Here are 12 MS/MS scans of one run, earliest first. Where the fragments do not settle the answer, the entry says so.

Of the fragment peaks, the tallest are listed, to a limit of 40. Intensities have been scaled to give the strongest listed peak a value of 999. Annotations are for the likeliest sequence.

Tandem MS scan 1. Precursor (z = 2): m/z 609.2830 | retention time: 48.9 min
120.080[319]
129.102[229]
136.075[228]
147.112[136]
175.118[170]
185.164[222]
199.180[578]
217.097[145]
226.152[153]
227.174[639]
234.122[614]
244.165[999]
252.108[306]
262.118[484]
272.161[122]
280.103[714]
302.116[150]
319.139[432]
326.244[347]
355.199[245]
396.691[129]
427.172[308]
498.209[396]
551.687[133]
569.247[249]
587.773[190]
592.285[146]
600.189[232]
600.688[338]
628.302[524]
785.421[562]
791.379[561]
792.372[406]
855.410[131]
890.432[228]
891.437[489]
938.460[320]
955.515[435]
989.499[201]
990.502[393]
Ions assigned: 120.08 imm(F); 129.10 y1-H2O; 147.11 y1; 226.15 y2-H2O; 244.17 y2; 252.11 a3; 280.10 b3; 355.20 y3-H2O; 427.17 b4; 498.21 b5; 569.25 b6; 938.46 y8
Best candidate: [Formyl]-GGHFAAFEEPK
How sure: 75%
Close rivals: another sequence or form - 25%

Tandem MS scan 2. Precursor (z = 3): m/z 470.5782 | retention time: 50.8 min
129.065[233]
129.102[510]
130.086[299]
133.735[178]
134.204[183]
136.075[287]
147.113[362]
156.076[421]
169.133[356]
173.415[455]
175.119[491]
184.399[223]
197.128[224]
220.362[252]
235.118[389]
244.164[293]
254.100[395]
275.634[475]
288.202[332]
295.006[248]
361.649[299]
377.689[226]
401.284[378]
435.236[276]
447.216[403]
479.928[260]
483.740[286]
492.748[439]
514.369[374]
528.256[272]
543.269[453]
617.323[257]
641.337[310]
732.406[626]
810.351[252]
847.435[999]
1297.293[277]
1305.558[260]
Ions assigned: 129.07 b2; 175.12 y1; 288.20 y2; 401.28 y3; 435.24 int(PVTH); 492.75 y8++; 514.37 y4; 543.27 y9++; 641.34 y11++; 732.41 y6; 847.44 y7
Best candidate: GAPVTHN[+0.9840]GC[+58.0055]LLLR
How sure: 90%
Species: Mus musculus

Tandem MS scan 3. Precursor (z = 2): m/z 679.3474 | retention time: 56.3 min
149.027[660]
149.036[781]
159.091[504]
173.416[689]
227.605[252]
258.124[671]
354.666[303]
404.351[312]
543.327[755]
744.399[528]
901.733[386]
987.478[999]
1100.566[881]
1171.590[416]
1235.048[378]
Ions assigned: 159.09 imm(W); 258.12 b2; 543.33 y5; 744.40 y7; 987.48 y9; 1100.57 y10; 1171.59 y11
Best candidate: WALS[Formyl]QSNPSALR
How sure: 40%
Close rivals: another sequence or form - 60%

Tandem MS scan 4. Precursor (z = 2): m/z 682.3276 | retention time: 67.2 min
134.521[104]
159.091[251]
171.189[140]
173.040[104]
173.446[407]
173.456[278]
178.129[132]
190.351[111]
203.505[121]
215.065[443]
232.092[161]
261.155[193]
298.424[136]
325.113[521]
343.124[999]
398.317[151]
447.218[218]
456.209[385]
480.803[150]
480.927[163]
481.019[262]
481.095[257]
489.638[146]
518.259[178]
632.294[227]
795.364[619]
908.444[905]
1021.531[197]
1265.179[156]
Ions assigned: 215.07 b2; 261.16 y2; 325.11 b3-H2O; 343.12 b3; 447.22 y4; 456.21 b4; 518.26 y5; 632.29 y6; 795.36 y7; 908.44 y8; 1021.53 y9
Best candidate: [Formyl]-DAQILYNAGENK
How sure: 85%
Close rivals: another sequence or form - 15%
Mods: formylation on the N-terminus
Bonds covered: 8 of 11
Species: Mus musculus

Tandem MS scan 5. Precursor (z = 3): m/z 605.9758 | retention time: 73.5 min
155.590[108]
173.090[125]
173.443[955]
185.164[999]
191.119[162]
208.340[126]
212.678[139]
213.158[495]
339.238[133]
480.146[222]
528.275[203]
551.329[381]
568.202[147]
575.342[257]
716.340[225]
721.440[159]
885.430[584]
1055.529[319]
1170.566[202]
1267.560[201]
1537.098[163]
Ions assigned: 173.09 int(TA); 185.16 a2; 213.16 b2; 528.28 y9++; 575.34 y5; 716.34 y12++; 1055.53 y9; 1170.57 y10; 1267.56 y11-NH3
Best candidate: VITAFNDDLN[Deamidated]HLDSLK
How sure: 80%
Close rivals: another sequence or form - 20%

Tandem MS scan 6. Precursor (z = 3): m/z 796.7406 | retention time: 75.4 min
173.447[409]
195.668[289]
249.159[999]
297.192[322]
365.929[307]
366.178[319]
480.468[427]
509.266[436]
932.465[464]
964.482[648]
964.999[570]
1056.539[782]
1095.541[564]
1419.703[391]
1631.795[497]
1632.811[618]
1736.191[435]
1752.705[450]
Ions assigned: 249.16 a2; 297.19 int(PAK); 932.47 y9; 964.48 y18++; 1056.54 y20++; 1095.54 y10; 1419.70 y13; 1631.80 y15; 1632.81 y15 isotope
Best candidate: YLPSPAKPDPNLYNTLDLN[Deamidated]GGK
How sure: 65%
Close rivals: YLPSPAKPDPNLYN[Deamidated]TLDLNGGK - 20%; another sequence or form - 15%
Species: Mus musculus

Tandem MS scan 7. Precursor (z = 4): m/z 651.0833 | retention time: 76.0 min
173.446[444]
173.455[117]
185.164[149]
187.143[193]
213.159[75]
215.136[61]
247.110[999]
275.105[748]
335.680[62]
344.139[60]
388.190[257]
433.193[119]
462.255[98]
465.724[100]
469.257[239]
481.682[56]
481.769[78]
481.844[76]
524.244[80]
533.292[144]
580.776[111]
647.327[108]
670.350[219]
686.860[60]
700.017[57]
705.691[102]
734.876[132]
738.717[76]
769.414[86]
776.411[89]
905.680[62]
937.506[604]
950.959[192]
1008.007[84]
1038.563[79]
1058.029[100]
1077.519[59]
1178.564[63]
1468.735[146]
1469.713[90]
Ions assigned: 185.16 int(LV-CO); 213.16 int(LV); 247.11 a2; 275.11 b2; 335.68 y6++; 388.19 b3; 433.19 int(ASHH); 462.26 y4; 469.26 y9++; 533.29 y5; 670.35 y6; 705.69 y20+++; 734.88 y14++; 738.72 y21+++; 769.41 y7; 776.41 y22+++; 937.51 y9; 950.96 y18++; 1038.56 y10; 1058.03 y20++; 1468.74 y14
Best candidate: C[+58.0055]LLVTLASHHPADFTPAVHASLDK
How sure: 90%

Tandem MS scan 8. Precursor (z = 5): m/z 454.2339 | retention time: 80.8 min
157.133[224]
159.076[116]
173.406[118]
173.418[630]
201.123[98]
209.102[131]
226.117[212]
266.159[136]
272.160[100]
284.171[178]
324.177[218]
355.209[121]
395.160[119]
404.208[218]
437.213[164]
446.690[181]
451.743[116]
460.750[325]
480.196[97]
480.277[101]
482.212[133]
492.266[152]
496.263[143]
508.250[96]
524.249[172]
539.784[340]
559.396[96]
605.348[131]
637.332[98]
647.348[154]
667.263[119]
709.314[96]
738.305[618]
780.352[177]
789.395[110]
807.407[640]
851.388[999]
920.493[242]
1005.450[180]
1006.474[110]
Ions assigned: 404.21 y7++; 451.74 y8-H2O++; 460.75 y8++; 508.25 y4; 789.40 y7-H2O; 807.41 y7; 920.49 y8
Best candidate: YALTFGVRQ[+0.9840]YFLDLALSC[+58.0055]K
How sure: 60%
Close rivals: another sequence or form - 40%

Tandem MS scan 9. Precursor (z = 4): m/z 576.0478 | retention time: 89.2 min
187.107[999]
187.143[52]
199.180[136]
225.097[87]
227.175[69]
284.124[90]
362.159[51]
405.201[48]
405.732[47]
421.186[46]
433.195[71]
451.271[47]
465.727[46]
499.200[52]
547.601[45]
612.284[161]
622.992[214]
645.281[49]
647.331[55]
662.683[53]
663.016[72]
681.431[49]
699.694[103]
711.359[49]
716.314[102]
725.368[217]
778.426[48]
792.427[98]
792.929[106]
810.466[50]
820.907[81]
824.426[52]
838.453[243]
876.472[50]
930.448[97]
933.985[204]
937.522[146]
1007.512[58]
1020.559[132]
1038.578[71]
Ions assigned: 187.11 y2; 199.18 a2; 225.10 int(SH); 227.18 b2; 284.12 int(PAD); 362.16 int(SHH); 421.19 int(HPAD); 433.20 int(ASHH); 451.27 b4; 499.20 int(LSHC[+58.0055]); 612.28 b5; 622.99 b17+++; 725.37 b6; 792.43 b14++; 792.93 b14++ isotope; 838.45 b7; 876.47 b16++; 933.99 b17++; 937.52 b8; 1007.51 b18++; 1020.56 b9-H2O; 1038.58 b9
Best candidate: LLSHC[+58.0055]LLVTLASHHPADFTPA
How sure: 90%

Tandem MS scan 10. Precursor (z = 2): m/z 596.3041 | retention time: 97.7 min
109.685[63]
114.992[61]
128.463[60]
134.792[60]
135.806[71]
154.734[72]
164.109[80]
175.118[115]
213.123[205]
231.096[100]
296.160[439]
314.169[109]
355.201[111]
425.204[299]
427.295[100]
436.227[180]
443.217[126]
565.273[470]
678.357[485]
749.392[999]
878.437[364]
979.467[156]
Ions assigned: 175.12 y1; 213.12 b2; 231.10 int(TE); 296.16 b3-H2O; 314.17 b3; 425.20 b4-H2O; 436.23 y3; 443.22 b4; 565.27 y4; 678.36 y5; 749.39 y6; 878.44 y7; 979.47 y8
Best candidate: [Formyl]-IATEAIENFR
How sure: 90%
Mods: formylation on the N-terminus
Bonds covered: 7 of 9

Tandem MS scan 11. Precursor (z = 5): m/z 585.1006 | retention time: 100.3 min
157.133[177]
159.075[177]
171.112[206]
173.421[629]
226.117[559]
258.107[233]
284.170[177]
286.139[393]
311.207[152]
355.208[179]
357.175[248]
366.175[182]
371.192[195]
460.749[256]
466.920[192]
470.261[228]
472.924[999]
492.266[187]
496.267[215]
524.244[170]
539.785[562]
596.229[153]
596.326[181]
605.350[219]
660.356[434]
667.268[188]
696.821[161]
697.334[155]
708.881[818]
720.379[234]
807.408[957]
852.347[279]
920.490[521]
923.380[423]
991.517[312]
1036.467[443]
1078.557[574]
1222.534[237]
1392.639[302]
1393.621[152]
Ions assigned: no ion series assigned
Best candidate: no peptide assigned

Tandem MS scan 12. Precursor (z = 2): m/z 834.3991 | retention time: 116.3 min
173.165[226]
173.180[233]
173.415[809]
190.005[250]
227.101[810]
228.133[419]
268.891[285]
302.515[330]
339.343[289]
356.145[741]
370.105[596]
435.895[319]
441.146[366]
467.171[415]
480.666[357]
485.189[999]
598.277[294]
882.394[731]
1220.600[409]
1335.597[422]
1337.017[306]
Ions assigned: 227.10 b2; 228.13 y2-H2O; 356.15 b3; 467.17 b4-H2O; 485.19 b4; 598.28 b5; 882.39 b7; 1220.60 b11; 1335.60 b12
Best candidate: [Formyl]-TPEELFHPLGADSQV
How sure: 90%
Mods: formylation on the N-terminus
Bonds covered: 7 of 14
Species: Mus musculus

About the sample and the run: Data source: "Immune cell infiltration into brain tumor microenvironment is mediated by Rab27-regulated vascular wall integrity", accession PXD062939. Origin (species): Mus musculus. The protease here was trypsin. Spectra from Orbitrap Fusion.